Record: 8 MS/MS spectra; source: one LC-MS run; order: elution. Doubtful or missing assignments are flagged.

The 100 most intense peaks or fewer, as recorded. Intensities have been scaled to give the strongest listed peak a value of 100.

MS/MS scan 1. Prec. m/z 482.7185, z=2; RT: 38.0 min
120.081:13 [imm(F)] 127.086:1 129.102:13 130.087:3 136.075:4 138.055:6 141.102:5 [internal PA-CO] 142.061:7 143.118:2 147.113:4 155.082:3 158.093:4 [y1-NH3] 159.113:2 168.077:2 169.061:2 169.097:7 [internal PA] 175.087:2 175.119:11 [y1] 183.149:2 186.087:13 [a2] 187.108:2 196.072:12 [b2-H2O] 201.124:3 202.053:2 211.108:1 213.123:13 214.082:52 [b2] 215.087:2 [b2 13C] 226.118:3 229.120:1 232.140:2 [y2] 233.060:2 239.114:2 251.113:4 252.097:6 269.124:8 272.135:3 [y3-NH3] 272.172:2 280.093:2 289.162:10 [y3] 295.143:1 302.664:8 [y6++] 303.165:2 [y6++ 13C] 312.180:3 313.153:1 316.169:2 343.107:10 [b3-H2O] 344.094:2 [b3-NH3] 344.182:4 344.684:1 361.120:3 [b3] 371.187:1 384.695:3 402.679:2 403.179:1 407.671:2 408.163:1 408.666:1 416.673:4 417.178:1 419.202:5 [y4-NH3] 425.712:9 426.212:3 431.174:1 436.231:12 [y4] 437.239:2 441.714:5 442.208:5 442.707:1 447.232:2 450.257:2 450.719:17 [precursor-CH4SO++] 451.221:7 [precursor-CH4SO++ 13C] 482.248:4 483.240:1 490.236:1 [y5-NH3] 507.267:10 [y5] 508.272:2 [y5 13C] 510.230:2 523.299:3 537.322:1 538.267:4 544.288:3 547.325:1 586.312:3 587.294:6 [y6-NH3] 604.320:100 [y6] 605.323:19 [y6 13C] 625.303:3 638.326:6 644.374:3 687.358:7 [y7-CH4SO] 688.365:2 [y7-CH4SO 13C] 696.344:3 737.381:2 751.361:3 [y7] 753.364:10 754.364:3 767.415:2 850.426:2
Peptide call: [+27.9949]-NAM[+15.9949]PAFGGR
How sure: 85%
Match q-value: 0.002
Residues whose order the peaks leave open: N1-A2

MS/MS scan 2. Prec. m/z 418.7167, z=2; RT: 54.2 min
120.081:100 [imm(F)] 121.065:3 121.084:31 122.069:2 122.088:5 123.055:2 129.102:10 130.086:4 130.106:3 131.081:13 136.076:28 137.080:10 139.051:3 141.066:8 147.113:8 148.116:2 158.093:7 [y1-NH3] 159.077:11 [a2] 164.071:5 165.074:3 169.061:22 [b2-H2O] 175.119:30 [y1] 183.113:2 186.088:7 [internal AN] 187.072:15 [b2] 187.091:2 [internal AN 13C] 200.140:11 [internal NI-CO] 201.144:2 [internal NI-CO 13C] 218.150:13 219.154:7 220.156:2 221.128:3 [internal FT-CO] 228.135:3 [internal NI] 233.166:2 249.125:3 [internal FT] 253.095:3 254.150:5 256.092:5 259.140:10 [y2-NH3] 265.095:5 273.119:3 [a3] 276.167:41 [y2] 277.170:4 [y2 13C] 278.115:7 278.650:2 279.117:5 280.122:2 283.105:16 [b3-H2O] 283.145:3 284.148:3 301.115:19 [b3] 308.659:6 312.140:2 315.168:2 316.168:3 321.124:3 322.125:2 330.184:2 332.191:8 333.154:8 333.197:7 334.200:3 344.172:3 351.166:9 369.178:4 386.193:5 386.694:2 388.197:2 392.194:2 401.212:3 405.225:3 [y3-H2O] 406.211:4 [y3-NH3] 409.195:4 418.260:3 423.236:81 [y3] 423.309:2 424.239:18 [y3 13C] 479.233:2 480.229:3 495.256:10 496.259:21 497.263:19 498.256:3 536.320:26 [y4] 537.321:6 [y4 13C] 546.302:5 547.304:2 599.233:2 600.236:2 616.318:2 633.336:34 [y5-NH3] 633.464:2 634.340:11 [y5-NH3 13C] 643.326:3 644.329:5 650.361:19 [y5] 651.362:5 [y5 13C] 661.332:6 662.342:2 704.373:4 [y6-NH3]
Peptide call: [+27.9949]-SANIFTR
How sure: 90%
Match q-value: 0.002
Residues whose order the peaks leave open: S1-A2

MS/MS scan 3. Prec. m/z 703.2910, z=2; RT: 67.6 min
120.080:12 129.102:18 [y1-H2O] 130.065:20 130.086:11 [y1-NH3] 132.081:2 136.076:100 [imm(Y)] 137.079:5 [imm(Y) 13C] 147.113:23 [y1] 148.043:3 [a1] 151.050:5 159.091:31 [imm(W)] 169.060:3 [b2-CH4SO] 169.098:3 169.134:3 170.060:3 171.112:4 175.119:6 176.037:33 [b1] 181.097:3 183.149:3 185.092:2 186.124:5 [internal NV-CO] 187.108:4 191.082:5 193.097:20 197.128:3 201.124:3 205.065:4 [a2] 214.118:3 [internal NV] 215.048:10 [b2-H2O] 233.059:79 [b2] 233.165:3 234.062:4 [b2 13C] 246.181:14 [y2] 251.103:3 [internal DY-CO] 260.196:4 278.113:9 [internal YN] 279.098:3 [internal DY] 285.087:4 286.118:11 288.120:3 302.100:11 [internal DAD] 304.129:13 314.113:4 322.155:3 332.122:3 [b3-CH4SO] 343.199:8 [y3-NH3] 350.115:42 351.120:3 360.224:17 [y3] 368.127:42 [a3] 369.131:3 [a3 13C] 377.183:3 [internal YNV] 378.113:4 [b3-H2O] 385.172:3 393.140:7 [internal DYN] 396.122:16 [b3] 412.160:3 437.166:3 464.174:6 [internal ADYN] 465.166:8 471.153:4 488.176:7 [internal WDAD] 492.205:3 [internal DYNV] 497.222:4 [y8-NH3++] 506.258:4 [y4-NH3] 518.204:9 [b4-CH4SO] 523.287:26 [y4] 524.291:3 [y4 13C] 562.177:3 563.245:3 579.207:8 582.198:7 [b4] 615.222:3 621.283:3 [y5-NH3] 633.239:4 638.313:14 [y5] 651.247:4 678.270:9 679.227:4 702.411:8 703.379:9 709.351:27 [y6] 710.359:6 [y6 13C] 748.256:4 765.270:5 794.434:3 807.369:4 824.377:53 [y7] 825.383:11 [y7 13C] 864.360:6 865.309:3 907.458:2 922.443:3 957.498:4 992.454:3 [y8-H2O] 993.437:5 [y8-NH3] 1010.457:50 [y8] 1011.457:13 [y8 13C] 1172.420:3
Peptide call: [+27.9949]-M[+15.9949]GYWDADYNVK
How sure: 90%
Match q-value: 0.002
Residues whose order the peaks leave open: none

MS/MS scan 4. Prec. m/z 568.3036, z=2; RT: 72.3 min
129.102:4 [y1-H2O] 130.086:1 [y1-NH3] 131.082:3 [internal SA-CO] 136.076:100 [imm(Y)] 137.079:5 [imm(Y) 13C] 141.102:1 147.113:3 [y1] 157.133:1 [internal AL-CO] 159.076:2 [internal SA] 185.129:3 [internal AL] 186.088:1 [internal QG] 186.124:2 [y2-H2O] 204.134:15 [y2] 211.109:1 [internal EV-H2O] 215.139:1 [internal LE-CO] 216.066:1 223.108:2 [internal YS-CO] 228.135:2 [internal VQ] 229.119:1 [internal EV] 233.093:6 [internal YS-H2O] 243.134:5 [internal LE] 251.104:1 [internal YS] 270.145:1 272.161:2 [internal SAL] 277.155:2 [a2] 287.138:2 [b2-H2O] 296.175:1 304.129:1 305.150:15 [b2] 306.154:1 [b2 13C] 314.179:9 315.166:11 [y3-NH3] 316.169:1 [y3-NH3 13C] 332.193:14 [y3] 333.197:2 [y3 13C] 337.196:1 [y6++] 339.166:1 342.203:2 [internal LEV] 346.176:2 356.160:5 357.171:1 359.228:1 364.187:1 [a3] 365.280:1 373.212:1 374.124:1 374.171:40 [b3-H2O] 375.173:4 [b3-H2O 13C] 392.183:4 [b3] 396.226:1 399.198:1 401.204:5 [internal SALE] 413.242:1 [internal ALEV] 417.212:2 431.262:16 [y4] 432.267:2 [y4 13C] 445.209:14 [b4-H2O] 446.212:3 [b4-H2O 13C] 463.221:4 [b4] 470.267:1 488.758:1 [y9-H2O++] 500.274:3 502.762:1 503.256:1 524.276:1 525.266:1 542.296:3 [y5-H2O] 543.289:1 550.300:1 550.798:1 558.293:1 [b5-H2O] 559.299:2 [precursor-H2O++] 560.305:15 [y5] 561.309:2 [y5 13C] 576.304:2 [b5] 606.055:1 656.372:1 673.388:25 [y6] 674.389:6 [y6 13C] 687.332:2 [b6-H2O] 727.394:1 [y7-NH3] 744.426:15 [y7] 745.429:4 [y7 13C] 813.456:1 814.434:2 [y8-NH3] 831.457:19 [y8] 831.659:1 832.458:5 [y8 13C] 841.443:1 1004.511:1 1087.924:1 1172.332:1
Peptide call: [+27.9949]-IYSALEVQGK
How sure: 75%

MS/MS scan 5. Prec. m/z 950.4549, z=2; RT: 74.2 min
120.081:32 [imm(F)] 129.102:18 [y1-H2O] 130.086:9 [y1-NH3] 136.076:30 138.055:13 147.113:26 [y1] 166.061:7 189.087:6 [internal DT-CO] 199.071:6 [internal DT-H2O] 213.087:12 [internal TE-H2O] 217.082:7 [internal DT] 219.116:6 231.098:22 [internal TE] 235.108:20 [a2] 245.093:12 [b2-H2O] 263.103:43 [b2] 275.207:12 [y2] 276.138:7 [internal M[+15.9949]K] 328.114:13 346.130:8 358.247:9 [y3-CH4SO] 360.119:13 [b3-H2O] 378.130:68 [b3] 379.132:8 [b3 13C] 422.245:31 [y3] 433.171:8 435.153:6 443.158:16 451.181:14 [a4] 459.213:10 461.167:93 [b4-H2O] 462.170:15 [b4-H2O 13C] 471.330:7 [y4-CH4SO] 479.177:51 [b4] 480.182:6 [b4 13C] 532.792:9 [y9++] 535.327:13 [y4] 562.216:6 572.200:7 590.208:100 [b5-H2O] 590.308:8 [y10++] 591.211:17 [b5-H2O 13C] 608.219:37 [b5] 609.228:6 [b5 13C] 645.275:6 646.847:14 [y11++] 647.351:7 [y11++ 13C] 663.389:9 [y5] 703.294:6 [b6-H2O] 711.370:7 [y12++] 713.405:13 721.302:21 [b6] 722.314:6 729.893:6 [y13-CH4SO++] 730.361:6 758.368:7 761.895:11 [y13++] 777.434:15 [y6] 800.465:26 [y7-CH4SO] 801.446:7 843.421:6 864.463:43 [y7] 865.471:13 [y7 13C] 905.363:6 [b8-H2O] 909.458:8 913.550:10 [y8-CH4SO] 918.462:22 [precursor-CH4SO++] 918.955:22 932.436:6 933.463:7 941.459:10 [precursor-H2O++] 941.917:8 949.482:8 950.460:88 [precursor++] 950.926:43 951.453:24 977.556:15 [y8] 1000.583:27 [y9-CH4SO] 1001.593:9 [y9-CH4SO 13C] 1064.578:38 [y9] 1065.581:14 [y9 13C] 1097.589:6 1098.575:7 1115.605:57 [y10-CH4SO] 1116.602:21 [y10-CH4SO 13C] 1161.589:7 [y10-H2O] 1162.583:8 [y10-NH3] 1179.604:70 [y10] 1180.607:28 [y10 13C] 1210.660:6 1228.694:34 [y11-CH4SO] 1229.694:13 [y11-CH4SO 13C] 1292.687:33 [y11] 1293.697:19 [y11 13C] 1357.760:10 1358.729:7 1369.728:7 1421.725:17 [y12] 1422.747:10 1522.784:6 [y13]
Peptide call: [+27.9949]-SFDTEIDSLSNQIM[+15.9949]KK
How sure: 90%
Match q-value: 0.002
Protein match: ATP synthase CF0 subunit B (atpG, A0A6B7ILF6)
Position in protein: 138-153
Residues whose order the peaks leave open: S1-F2

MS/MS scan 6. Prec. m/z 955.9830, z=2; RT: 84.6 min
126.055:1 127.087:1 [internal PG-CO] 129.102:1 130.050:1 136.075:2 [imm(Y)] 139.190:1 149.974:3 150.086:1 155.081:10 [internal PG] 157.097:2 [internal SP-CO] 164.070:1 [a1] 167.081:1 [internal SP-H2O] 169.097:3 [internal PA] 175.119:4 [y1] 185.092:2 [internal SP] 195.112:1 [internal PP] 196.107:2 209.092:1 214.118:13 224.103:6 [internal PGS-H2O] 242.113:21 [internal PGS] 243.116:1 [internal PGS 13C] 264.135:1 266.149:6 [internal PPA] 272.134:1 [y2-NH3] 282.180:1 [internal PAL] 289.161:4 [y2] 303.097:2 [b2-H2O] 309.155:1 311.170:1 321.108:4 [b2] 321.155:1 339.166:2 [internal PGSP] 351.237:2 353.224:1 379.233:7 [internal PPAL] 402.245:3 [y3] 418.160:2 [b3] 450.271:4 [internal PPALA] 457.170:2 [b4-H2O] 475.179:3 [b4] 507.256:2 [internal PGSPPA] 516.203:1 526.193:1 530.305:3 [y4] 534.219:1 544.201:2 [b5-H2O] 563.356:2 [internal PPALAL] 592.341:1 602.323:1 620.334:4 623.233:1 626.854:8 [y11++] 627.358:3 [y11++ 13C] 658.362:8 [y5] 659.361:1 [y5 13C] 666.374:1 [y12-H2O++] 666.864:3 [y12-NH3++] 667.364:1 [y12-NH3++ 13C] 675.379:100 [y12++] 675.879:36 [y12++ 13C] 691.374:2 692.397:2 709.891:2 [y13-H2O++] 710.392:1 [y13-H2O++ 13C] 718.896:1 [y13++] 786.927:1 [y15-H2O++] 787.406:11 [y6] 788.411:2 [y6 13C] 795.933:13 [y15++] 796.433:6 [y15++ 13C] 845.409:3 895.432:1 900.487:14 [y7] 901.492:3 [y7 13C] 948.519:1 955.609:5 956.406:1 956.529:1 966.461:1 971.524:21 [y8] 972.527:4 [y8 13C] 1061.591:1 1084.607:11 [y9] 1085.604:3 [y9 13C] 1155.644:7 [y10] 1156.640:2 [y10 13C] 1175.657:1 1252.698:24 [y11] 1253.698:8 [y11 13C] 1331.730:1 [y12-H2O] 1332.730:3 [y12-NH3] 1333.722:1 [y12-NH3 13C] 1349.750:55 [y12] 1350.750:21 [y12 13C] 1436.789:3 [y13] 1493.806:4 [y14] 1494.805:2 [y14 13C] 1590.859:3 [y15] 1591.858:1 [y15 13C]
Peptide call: [+27.9949]-YEPGSPPALALEQQINR
How sure: 70%

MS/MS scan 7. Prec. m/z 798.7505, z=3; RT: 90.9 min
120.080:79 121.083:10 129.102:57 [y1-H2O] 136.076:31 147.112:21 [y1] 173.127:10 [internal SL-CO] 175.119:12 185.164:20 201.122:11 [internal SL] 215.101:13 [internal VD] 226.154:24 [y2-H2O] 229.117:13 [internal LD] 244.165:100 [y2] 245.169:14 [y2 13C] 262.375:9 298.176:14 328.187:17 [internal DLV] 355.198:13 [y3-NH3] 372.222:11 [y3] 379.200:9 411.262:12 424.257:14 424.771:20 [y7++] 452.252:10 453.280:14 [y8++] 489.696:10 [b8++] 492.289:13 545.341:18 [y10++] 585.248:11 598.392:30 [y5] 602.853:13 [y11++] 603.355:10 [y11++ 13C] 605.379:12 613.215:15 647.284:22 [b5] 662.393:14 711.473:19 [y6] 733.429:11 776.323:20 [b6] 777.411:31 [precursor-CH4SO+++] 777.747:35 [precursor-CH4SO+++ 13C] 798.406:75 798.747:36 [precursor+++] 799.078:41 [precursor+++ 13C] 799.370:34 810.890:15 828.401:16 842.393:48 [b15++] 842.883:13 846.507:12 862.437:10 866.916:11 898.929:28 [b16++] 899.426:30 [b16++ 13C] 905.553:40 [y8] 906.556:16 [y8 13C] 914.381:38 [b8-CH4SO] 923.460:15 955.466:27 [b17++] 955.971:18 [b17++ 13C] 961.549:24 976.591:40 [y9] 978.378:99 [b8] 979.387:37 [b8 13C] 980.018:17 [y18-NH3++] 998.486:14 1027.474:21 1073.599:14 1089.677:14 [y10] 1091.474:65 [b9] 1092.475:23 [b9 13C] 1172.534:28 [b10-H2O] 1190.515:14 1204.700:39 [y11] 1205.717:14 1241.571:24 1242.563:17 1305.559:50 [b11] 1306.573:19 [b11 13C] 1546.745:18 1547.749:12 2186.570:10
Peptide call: [+27.9949]-M[+15.9949]RSLDESDLVDIAGHILLQPK
How sure: 45%
Alternatives: M[+15.9949]RS[+27.9949]LDESDLVDIAGHILLQPK (25%)
The fragments leave the site open.

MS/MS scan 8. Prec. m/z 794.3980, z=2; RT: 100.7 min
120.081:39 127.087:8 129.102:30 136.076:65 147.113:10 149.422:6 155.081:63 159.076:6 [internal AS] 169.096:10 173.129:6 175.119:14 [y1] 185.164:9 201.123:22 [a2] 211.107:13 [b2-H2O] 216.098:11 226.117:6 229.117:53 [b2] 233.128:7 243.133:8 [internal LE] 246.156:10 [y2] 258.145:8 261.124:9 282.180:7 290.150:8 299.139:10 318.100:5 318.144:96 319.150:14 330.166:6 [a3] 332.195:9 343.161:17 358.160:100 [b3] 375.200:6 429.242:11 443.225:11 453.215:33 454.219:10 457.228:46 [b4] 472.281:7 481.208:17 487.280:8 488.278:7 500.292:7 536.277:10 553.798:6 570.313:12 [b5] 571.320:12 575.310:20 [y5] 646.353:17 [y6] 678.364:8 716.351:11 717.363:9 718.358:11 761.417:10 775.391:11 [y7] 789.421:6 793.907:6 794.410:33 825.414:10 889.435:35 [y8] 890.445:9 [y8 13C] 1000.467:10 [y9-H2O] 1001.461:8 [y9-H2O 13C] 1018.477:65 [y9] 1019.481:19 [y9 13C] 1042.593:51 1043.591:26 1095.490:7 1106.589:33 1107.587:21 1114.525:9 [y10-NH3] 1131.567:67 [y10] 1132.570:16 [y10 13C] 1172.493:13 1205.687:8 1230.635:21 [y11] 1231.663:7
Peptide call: [+27.9949]-SLEVLENEASELAR
How sure: 85%
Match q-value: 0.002
Protein match: Photosystem I assembly protein Ycf4 (ycf4, A0A6B7IL47)
Position in protein: 160-173
Residues whose order the peaks leave open: S1-L2, S10-L12

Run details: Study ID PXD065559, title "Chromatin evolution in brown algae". Experimental condition: organism: Undaria pinnatifida; medium: Provasoli enriched seawater; extract: acid-extracted histones, in-gel trypsin digest; method: Orbitrap Astral, data-dependent acquisition. Digestion of the proteins employed trypsin. The spectra were recorded with HCD fragmentation.